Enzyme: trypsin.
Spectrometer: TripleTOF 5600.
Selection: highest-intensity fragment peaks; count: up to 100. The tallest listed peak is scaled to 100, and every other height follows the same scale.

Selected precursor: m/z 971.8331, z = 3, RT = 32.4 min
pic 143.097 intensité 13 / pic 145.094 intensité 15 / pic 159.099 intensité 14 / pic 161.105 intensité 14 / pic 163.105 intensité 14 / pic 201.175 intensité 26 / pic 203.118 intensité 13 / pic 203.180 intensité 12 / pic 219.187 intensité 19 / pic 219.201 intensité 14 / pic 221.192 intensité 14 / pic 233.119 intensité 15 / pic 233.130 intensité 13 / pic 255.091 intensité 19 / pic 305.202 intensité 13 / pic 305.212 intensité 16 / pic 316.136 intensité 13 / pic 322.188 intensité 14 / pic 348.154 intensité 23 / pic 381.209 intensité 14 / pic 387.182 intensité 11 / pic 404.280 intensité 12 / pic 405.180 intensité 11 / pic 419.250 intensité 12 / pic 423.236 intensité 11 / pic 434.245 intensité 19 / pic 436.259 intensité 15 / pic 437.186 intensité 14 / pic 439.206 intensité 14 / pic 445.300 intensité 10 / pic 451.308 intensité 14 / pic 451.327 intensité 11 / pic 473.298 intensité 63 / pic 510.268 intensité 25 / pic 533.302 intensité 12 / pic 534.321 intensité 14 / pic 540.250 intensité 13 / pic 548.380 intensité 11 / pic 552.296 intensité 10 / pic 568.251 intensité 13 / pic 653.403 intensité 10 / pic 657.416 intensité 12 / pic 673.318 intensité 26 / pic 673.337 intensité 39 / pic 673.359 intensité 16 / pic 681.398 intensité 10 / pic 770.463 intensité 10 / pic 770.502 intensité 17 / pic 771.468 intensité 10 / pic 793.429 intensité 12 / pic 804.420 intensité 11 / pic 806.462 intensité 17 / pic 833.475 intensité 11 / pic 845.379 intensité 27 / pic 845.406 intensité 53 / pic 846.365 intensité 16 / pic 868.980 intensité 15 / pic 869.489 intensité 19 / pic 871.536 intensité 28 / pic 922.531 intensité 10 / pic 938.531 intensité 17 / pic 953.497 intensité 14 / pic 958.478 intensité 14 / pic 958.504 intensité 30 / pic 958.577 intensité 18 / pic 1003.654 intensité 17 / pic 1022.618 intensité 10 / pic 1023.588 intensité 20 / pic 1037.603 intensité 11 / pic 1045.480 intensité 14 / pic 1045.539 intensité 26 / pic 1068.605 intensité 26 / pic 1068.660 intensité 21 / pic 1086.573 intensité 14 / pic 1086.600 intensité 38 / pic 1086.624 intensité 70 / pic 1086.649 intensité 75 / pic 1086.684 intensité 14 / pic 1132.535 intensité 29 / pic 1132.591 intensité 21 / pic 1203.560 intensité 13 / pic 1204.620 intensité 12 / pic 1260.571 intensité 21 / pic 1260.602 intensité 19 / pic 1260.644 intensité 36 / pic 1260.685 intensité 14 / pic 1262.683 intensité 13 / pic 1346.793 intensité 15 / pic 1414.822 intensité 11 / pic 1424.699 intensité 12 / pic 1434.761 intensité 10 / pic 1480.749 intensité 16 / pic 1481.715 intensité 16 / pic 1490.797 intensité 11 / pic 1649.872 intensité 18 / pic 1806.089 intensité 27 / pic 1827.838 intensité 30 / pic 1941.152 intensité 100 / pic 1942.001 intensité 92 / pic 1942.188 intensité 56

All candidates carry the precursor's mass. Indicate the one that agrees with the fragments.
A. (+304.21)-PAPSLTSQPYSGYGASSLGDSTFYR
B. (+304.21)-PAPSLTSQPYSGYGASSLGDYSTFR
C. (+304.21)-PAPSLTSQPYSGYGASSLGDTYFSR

B

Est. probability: 99%
Annotation: 203.118 -> y3-H2O(2+), 305.212 -> whole tag, 322.188 -> y2, 348.154 -> int PYS, 405.180 -> int PYSG, 423.236 -> y3, 445.300 -> a2, 473.298 -> b2, 510.268 -> y4, 673.337 -> y5, 770.463 -> b5, 771.468 -> b5 13C, 845.379 -> y7, 871.536 -> b6, 958.478 -> y8, 1045.480 -> y9, 1068.605 -> b8-H2O, 1086.600 -> b8, 1132.535 -> y10, 1203.560 -> y11, 1260.571 -> y12, 1490.797 -> b12, 1827.838 -> y17